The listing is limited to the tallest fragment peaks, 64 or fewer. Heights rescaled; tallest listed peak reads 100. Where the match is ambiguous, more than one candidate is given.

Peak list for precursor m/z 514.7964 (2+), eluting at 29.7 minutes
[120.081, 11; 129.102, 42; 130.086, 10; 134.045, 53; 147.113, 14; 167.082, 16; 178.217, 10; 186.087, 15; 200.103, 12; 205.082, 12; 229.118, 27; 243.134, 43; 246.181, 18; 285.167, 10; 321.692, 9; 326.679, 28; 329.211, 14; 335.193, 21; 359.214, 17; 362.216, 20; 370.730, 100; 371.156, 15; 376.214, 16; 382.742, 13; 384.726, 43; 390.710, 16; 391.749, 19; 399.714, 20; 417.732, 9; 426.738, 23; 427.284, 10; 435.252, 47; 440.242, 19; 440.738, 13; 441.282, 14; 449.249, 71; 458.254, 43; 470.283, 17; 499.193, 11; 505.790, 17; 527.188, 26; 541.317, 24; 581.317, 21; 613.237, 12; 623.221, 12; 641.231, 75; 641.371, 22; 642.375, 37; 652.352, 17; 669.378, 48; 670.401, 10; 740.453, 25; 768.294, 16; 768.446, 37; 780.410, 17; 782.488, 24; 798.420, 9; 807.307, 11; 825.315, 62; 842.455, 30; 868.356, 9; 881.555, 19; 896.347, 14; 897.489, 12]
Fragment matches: 285.167: b2, 470.283: b4, 541.317: b5, 669.378: b6, 335.193: b6++, 768.446: b7, 384.726: b7++, 897.489: b8, 449.249: b8++, 243.134: y2-H2O, 652.352: b6-NH3, 326.679: b6-NH3++, 376.214: b7-NH3++, 440.242: b8-H2O++, 440.738: b8-NH3++, 740.453: a7, 505.790: p-H2O++
Peptide call: RQGKAQVEI - 99%
Formula: C43H77N15O14; Mass error: +0.8 ppm; Matched intensity: 30%; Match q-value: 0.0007; Residues whose order the peaks leave open: R1-Q2, G3-K4

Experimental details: The sample was prepared from Homo sapiens. Experimental condition: extract: HLA-I bound peptides (immunoprecipitation). A protease was not used on the sample before the peptides were measured. Acquisition details: instrument Orbitrap Fusion Lumos, fragmentation HCD.